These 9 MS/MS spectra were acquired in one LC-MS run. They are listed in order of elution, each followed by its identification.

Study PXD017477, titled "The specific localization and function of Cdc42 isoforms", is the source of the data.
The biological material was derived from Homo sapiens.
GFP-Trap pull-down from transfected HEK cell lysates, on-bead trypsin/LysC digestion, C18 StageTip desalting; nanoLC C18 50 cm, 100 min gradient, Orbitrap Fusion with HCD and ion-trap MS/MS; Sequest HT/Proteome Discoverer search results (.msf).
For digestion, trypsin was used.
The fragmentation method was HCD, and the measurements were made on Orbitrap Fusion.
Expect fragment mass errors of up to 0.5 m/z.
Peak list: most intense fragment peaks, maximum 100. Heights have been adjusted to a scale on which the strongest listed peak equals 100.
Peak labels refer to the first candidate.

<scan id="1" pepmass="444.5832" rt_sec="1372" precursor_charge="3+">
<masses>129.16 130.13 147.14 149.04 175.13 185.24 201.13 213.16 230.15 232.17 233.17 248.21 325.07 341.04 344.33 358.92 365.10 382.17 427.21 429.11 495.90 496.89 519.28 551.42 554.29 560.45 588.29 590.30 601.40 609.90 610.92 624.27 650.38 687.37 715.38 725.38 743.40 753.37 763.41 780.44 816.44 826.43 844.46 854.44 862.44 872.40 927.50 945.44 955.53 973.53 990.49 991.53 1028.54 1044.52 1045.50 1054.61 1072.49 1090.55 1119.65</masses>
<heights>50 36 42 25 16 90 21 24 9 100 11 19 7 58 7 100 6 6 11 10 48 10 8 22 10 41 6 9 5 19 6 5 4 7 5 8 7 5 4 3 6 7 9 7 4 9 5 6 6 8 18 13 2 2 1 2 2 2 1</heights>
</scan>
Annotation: 147.14: y1+, 248.21: y2+, 175.13: y3++, 624.27: y6+, 780.44: y7+, 990.49: y9+, 495.90: y9++, 1119.65: y10+, 560.45: y10++, 609.90: y11++, 213.16: b2+, 129.16: y1-H2O+, 230.15: y2-H2O+, 763.41: y7-NH3+, 973.53: y9-NH3+, 551.42: y10-H2O++, 862.44: b8-H2O+, 185.24: a2+, 991.53: y9+ isotope
Suggested sequence: LVEPLRATCTTK
Estimated confidence: 90%

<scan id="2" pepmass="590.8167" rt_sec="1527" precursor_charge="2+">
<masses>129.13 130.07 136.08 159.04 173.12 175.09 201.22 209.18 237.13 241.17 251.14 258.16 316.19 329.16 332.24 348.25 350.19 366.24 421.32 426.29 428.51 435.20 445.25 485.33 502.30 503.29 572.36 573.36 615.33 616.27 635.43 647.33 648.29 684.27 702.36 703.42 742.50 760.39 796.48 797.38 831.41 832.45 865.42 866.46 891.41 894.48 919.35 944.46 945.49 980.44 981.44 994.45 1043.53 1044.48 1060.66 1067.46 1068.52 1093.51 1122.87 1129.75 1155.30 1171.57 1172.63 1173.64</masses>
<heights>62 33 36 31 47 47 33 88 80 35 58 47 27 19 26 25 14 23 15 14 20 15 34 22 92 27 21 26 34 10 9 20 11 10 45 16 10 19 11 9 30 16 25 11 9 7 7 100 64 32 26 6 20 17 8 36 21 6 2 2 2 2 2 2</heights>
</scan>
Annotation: 175.09: y1+, 329.16: y3+, 647.33: y7+, 760.39: y8+, 831.41: y9+, 944.46: y10+, 1043.53: y11+, 237.13: b2+, 350.19: b3+, 421.32: b4+, 635.43: b6+, 332.24: b3-H2O+, 209.18: a2+, 832.45: y9+ isotope, 945.49: y10+ isotope
Suggested sequence: HVLALTGCGPGR
Estimated confidence: 90%

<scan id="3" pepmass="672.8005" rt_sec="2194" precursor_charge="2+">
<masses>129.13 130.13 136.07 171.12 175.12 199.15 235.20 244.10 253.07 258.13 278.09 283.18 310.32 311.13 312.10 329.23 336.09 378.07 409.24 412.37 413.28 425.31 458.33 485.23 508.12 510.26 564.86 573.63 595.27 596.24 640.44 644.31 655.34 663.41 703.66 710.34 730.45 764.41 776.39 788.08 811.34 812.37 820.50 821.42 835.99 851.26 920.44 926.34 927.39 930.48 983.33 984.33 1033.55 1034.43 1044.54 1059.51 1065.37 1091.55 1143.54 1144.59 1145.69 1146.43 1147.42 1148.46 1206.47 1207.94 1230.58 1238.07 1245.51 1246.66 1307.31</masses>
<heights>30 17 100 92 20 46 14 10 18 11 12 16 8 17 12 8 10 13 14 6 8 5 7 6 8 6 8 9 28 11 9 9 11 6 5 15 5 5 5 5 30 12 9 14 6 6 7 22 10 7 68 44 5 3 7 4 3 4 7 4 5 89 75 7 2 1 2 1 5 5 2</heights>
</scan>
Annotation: 175.12: y1+, 278.09: y2+, 409.24: y3+, 508.12: y4+, 595.27: y5+, 710.34: y6+, 811.34: y7+, 926.34: y8+, 983.33: y9+, 1146.43: y10+, 1245.51: y11+, 199.15: b2+, 564.86: y10-H2O++, 171.12: a2+, 136.07: imm(Y), 596.24: y5+ isotope, 812.37: y7+ isotope, 927.39: y8+ isotope, 984.33: y9+ isotope, 1147.42: y10+ isotope, 1246.66: y11+ isotope
Suggested sequence: VVYGDTDSVMCR
Estimated confidence: 90%

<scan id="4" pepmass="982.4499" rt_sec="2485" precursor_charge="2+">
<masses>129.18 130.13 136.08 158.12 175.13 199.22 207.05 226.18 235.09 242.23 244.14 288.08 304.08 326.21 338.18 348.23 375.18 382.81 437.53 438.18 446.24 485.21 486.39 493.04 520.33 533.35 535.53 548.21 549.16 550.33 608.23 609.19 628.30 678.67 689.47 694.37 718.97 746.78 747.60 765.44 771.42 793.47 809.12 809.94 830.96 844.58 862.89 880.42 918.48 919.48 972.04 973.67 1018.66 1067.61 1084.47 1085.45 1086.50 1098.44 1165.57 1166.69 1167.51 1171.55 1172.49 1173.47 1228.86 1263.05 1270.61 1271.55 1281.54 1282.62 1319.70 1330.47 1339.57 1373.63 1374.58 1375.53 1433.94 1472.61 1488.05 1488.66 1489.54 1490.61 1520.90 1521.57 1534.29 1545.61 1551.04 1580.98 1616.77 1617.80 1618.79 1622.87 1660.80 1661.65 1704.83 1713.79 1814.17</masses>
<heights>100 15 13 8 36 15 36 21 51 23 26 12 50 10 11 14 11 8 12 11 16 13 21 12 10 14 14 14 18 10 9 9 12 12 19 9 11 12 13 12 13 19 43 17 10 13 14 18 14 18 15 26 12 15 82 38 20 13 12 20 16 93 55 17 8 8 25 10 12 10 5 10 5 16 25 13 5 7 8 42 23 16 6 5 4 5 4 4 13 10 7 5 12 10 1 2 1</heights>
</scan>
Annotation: 175.13: y1+, 608.23: y6+, 771.42: y7+, 1084.47: y10+, 1171.55: y11+, 1270.61: y12+, 1373.63: y13+, 1488.66: y14+, 1616.77: y15+, 809.12: y15++, 235.09: b2+, 348.23: b3+, 694.37: b6+, 793.47: b7+, 880.42: b8+, 158.12: y1-NH3+, 244.14: y2-H2O+, 1339.57: b12-NH3+, 207.05: a2+, 765.44: a7+, 1165.57: a11+, 973.67: precursor-H2O++, 136.08: imm(Y), 1085.45: y10+ isotope, 1172.49: y11+ isotope, 1271.55: y12+ isotope, 1489.54: y14+ isotope, 1617.80: y15+ isotope
Suggested sequence: AYIKDCVSPSEYTAACSR
Estimated confidence: 90%

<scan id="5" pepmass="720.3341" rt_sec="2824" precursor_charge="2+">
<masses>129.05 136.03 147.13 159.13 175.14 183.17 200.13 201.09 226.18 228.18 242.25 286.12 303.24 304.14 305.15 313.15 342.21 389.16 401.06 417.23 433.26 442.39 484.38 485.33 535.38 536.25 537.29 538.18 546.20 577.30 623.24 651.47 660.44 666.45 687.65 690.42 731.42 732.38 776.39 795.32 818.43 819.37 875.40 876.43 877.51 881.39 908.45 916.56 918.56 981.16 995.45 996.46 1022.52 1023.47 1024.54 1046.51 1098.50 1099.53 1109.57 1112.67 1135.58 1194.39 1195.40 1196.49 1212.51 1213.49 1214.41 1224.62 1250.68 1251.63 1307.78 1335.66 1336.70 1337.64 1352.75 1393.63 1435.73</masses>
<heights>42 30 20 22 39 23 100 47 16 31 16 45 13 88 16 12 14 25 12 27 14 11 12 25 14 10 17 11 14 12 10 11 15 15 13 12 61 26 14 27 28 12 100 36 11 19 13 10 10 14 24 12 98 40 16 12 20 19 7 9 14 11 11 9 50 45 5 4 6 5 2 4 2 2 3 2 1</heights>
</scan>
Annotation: 175.14: y1+, 303.24: y2+, 537.29: y4+, 666.45: y5+, 795.32: y6+, 908.45: y7+, 995.45: y8+, 1098.50: y9+, 1212.51: y10+, 228.18: b2+, 342.21: b3+, 286.12: y2-NH3+, 433.26: y3-NH3+, 1307.78: y11-H2O+, 200.13: a2+, 417.23: a4+, 1109.57: a10+, 996.46: y8+ isotope, 1213.49: y10+ isotope
Suggested sequence: NINCSIEESFQR
Estimated confidence: 90%

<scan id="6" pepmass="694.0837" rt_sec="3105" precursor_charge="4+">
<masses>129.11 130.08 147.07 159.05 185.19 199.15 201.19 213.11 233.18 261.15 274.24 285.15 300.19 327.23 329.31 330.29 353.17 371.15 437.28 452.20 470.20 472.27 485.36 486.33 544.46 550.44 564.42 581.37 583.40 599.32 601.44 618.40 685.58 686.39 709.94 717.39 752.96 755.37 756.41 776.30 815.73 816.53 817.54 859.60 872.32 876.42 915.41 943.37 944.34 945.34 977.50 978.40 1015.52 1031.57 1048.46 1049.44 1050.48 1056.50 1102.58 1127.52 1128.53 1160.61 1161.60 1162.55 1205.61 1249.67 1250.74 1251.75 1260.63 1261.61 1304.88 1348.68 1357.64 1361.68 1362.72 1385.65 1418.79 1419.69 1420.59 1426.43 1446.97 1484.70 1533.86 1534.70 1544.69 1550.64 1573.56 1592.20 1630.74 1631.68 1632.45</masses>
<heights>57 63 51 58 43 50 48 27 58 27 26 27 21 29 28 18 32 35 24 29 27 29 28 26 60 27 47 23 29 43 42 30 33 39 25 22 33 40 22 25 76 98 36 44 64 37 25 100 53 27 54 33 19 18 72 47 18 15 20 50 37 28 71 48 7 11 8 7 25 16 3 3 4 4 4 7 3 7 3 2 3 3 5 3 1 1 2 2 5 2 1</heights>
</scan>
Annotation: 147.07: y1+, 876.42: y8+, 977.50: y9+, 1048.46: y10+, 1161.60: y11+, 1260.63: y12+, 1361.68: y13+, 1418.79: y14+, 709.94: y14++, 1533.86: y15+, 1630.74: y16+, 815.73: y16++, 544.46: y16+++, 859.60: y17++, 599.32: b6+, 300.19: b6++, 686.39: b7+, 872.32: b9+, 943.37: b10+, 472.27: b10++, 1056.50: b11+, 129.11: y1-H2O+, 1031.57: y10-NH3+, 915.41: a10+, 581.37: y5+ or y11++, 944.34: b10+ isotope, 978.40: y9+ isotope, 1049.44: y10+ isotope, 1162.55: y11+ isotope, 1261.61: y12+ isotope, 1362.72: y13+ isotope, 1534.70: y15+ isotope, 1631.68: y16+ isotope
Suggested sequence: GHSTCLSEGALSPDGTVLATASHDGYVK
Estimated confidence: 90%

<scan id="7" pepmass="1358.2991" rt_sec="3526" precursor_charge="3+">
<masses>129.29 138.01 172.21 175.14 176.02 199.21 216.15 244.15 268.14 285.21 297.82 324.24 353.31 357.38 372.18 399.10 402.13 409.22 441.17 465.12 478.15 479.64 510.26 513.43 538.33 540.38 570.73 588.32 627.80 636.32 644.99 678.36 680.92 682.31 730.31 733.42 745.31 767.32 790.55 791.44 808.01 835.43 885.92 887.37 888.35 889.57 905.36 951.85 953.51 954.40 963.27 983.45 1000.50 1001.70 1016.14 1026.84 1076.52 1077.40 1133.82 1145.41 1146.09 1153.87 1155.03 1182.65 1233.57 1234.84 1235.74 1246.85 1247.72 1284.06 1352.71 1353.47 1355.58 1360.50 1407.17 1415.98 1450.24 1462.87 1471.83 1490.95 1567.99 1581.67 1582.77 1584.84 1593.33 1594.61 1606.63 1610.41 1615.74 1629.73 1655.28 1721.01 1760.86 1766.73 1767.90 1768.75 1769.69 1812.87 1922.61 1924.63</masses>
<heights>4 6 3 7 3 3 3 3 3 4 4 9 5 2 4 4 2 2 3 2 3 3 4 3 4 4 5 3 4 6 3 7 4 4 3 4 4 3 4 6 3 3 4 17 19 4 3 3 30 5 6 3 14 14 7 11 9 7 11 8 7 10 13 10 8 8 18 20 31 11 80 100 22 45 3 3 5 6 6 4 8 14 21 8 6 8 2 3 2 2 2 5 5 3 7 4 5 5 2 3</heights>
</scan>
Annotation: 175.14: y1+, 216.15: y3++, 733.42: y7+, 887.37: y9+, 1000.50: y10+, 1355.58: y13+, 1581.67: y15+, 1767.90: y17+, 1026.84: y19++, 1133.82: y21++, 1234.84: y23++, 1155.03: y32+++, 1153.87: b21++, 1246.85: b23++, 285.21: y2-H2O+, 983.45: y10-NH3+, 409.22: b4-NH3+, 888.35: b9-H2O+, 1360.50: b13-NH3+, 1768.75: y17+ isotope
Suggested sequence: EPAQQGPTPSRVELDDSDVFHGEPEPEELPGGTGSQQR
Estimated confidence: 90%
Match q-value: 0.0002

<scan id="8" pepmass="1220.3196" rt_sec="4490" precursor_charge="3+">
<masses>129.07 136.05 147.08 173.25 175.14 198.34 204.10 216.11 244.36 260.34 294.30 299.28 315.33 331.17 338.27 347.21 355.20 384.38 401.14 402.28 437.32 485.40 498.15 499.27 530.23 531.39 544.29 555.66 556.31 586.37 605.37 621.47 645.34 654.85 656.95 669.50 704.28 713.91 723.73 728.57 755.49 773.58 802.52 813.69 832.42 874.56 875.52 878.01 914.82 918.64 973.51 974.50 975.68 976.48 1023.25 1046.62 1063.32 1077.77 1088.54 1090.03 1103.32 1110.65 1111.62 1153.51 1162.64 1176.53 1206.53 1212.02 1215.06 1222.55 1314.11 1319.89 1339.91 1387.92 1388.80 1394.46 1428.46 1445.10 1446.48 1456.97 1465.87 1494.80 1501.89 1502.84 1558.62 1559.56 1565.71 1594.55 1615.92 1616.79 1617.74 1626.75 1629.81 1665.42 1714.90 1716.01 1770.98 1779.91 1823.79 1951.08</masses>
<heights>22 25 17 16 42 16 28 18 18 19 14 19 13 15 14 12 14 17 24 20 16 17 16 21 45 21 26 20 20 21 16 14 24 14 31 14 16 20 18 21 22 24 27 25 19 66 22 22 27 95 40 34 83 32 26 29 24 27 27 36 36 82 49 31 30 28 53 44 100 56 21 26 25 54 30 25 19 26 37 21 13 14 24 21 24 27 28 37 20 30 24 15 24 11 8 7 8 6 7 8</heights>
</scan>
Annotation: 175.14: y1+, 401.14: y3+, 530.23: y4+, 645.34: y5+, 773.58: y6+, 874.56: y7+, 973.51: y8+, 1110.65: y9+, 605.37: y10++, 728.57: y12++, 813.69: y14++, 878.01: y15++, 723.73: y19+++, 1387.92: y24++, 1445.10: y25++, 1501.89: y26++, 1558.62: y27++, 1779.91: y32++, 331.17: b3+, 544.29: b6+, 1565.71: b29++, 755.49: y6-H2O+, 1176.53: y21++ or b22++, 1629.81: b30++ or y29++, 531.39: y4+ isotope, 875.52: y7+ isotope, 1111.62: y9+ isotope
Suggested sequence: TTQAAAIIDHERIALGNEEGLFVVHVTKDEIIR
Estimated confidence: 99%
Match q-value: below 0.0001

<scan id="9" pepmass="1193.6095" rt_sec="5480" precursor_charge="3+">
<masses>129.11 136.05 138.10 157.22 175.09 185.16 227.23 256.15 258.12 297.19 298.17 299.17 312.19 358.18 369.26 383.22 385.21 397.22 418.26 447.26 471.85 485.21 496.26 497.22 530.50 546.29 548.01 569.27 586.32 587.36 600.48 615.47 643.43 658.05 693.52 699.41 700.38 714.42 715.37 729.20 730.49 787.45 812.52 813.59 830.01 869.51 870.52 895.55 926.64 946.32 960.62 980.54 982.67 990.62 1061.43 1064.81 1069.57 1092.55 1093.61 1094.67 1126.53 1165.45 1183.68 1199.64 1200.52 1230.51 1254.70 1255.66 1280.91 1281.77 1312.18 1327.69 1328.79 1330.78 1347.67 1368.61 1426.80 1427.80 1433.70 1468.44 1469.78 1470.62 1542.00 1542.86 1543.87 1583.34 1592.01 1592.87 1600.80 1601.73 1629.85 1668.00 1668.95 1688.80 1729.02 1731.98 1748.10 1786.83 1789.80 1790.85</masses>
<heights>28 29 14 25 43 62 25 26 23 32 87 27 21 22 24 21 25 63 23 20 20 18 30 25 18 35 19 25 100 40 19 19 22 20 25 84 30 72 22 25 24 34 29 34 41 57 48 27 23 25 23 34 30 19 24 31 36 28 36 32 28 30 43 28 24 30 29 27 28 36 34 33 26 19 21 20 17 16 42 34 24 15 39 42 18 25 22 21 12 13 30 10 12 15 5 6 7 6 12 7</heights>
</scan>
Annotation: 175.09: y1+, 418.26: y3+, 699.41: y6+, 812.52: y7+, 869.51: y8+, 982.67: y9+, 1069.57: y10+, 1183.68: y11+, 1254.70: y12+, 693.52: y13++, 1601.73: y15+, 1688.80: y16+, 1312.18: y24++, 1468.44: y27++, 1542.00: y28++, 1592.01: y29++, 185.16: b2+, 298.17: b3+, 397.22: b4+, 496.26: b5+, 643.43: b6+, 714.42: b7+, 1199.64: b11+, 600.48: b11++, 1330.78: b12+, 730.49: b13++, 830.01: b15++, 946.32: b17++, 980.54: b18-H2O++, 369.26: a4+, 895.55: y17++ or b16++, 1789.80: y17+ or b16+, 700.38: y6+ isotope, 715.37: b7+ isotope, 1200.52: b11+ isotope
Suggested sequence: AILVVFANKQDMEQAMTSSEMANSLGLPALKDR
Estimated confidence: 99%
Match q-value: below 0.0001